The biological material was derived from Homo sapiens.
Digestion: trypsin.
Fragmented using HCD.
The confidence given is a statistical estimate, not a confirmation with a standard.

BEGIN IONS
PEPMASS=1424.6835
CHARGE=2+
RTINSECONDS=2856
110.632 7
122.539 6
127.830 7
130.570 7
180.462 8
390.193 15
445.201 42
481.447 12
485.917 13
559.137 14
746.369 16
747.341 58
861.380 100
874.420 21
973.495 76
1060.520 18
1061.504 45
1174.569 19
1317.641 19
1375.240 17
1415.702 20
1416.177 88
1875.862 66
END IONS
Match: SGKGDSTLQVSSGLNENLTVNGGGWNEK
Est. probability: 0.90
PTMs: none
Monoisotopic mass: 2847.3635 Da
Error: -3.9 ppm
Bond coverage: 11 of 27
Protein match: Protein LYRIC (MTDH, Q86UE4)
Observed mass: 2847.352 Da
Fragment ions:
y3: 390.193
b5: 445.201
b8: 746.369
y7: 747.341
y8: 861.380
b9: 874.420
b10: 973.495
b11: 1060.520
y10: 1061.504
y11: 1174.569
b14: 1317.641
precursor-H2O++: 1415.702
precursor-NH3++: 1416.177
y18: 1875.862